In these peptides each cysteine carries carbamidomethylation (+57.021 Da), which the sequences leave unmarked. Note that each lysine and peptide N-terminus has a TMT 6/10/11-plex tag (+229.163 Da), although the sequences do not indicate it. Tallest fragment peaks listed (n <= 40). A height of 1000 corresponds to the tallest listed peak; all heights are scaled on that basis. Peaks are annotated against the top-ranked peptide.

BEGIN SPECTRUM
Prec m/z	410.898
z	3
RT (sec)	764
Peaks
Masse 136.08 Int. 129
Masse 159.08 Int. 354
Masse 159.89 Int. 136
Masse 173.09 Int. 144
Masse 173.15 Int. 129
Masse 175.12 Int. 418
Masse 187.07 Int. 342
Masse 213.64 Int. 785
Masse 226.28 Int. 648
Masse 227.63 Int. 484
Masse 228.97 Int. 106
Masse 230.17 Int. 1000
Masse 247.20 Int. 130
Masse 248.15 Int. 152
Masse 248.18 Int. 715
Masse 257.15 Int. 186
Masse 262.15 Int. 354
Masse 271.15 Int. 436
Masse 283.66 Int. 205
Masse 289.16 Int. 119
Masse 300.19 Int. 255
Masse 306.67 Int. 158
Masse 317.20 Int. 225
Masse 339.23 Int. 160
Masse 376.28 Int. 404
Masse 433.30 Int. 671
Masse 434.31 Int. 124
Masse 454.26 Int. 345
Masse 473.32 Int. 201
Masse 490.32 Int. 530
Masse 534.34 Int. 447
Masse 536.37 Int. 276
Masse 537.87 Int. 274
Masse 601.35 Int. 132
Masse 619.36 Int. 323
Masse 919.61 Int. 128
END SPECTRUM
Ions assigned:
227.63 b2(2+)
230.17 tag ion
262.15 b3-H2O(2+)
271.15 b3(2+)
306.67 b4(2+)
317.20 b1
376.28 y1
433.30 y2
454.26 b2
490.32 y3
601.35 y4-H2O
619.36 y4
Peptide matches:
1. SHSAEGGK [99%]
Modifications: only the fixed ones | Molecular formula: C46[13C]8H89N13[15N]2O17 | Theoretical neutral mass: 1229.6770 Da | Bonds covered: 7 of 7 | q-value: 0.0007

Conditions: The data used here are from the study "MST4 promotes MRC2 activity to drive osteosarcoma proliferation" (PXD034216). The sample originates from Homo sapiens. Recorded for this sample: strain: SaOS-2; material: osteosarcoma cells; tmt mix: MST4 overexpression and empty vector control, three replicates each. Proteins were digested with trypsin. Acquisition details: instrument Orbitrap Fusion, fragmentation HCD.